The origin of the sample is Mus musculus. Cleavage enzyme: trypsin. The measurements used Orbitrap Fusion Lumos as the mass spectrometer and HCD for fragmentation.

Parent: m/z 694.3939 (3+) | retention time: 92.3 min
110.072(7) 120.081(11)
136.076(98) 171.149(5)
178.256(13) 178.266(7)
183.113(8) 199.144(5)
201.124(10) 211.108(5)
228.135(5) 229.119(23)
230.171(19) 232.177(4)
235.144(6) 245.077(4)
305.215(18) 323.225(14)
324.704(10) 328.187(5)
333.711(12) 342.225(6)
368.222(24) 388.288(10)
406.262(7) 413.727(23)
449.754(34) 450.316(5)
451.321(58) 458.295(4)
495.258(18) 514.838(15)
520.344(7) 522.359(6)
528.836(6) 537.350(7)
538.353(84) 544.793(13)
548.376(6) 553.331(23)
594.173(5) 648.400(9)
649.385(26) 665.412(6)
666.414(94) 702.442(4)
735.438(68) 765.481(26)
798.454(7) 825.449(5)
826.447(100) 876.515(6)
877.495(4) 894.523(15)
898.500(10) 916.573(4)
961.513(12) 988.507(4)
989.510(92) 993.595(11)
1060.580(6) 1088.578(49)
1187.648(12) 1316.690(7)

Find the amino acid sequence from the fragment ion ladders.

The precursor at m/z 694.3939 with charge 3+ has a neutral mass of 2080.160 Da.

From a start of water plus a proton (19.018), the y ions read from the C-terminal end:
y1 451.321: +432.303 = K(+304.21)
y2 538.353: +87.032 = S
y4 765.481: +227.128 = maybe A + R, or L/I + N, or Q + V; order not shown
y5 894.523: +129.042 = E
y6 993.595: +99.072 = V
End of the y ladder to MH+: 1087.57 = a stretch of undetermined residues

b series | from N-terminus | start H+ (1.007):
b1 406.262: +405.255 = T with the terminal +304.21
b2 553.331: +147.069 = F
b3 666.414: +113.083 = L/I
b4 826.447: +160.033 = C(+57.02)
b5 989.510: +163.063 = Y
b6 1088.578: +99.068 = V
b7 1187.648: +99.070 = V
b8 1316.690: +129.042 = E

So far the sequence reads (tmtpro)-TFLC(cam)YVVE[gap 227.128]SK(tmtpro), with masses in place of the unread parts. Any L could be I.

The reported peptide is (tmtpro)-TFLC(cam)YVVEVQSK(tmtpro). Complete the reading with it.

VQ weighs 227.127, for the gap of 227.128.
Total: 2080.152 Da calculated, 2080.160 Da from the precursor.

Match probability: 0.99
Annotated peaks:
451.321 y1
538.353 y2
333.711 y3++
765.481 y4
894.523 y5
993.595 y6
406.262 b1
553.331 b2
666.414 b3
826.447 b4
989.510 b5
1088.578 b6
1187.648 b7
1316.690 b8
520.344 y2-H2O
649.385 y3-NH3
324.704 y3-H2O++
876.515 y5-H2O
877.495 y5-NH3
648.400 b3-H2O
798.454 a4
961.513 a5
1060.580 a6
171.149 internal VV-CO
199.144 internal VV
201.124 internal VE-CO
211.108 internal VE-H2O
228.135 internal VQ
229.119 internal VE
328.187 internal VVE
120.081 imm F
136.076 imm Y
305.215 cleaved tag